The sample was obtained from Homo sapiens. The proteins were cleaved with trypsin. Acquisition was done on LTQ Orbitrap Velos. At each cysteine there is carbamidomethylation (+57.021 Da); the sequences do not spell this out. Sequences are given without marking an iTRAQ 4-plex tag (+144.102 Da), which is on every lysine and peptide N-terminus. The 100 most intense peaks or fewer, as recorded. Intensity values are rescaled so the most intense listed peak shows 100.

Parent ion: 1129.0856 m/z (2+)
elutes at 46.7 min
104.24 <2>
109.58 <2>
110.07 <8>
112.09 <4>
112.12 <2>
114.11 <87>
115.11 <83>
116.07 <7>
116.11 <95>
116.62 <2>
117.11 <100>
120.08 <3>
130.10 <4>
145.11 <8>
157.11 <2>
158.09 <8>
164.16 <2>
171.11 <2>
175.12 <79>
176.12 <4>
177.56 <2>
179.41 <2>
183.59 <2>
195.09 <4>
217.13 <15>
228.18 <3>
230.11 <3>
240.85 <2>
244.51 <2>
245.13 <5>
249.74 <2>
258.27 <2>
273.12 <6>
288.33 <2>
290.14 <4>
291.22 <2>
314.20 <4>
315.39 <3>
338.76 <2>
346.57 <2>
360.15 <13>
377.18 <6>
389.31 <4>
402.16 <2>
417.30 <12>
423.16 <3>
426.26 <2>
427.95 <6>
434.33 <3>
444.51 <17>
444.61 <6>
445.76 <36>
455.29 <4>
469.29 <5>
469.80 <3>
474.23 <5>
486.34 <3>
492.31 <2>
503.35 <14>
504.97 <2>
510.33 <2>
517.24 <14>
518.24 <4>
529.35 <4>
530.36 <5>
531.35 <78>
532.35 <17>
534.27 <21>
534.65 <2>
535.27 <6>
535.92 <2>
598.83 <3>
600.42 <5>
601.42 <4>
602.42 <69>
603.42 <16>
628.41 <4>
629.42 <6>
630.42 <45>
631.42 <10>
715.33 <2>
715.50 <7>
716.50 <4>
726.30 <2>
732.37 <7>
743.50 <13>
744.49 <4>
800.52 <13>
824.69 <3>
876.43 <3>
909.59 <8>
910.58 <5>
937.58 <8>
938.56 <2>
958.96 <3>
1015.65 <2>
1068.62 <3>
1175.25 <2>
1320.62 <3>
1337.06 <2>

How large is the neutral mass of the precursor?
2256.157 Da, calculated as (m/z − 1.00728) × 2.

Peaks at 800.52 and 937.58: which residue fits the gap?
The gap comes to 137.06. The residue that fits is histidine (H), residue mass 137.06.

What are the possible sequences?
KNVLGHMQQGGSPTPFDR
Chance of being right: 99%
Next best: n/a

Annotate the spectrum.
- 110.07: imm H
- 112.09: imm R-NH3
- 114.11: tag reporter
- 115.11: tag reporter
- 116.11: tag reporter
- 117.11: tag reporter
- 120.08: imm F
- 145.11: whole tag
- 157.11: y1-H2O+
- 158.09: y1-NH3+
- 171.11: int LG
- 175.12: y1+
- 176.12: y1+ isotope
- 195.09: int GH
- 217.13: int PF-CO
- 245.13: int PF
- 273.12: y2-NH3+
- 290.14: y2+
- 360.15: int PFD
- 389.31: a1+
- 417.30: b1+
- 503.35: a2+
- 517.24: y4-NH3+
- 518.24: y4-NH3+ isotope
- 531.35: b2+
- 532.35: b2+ isotope
- 534.27: y4+
- 535.27: y4+ isotope
- 602.42: a3+
- 603.42: a3+ isotope
- 630.42: b3+
- 631.42: b3+ isotope
- 715.50: a4+
- 716.50: a4+ isotope
- 732.37: y6+
- 743.50: b4+
- 744.49: b4+ isotope
- 800.52: b5+
- 876.43: y8+
- 909.59: a6+
- 910.58: a6+ isotope
- 937.58: b6+
- 1068.62: b7+

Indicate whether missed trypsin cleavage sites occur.
The peptide has 1, after K1.

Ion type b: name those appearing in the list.
b1, b2, b3, b4, b5, b6 and b7.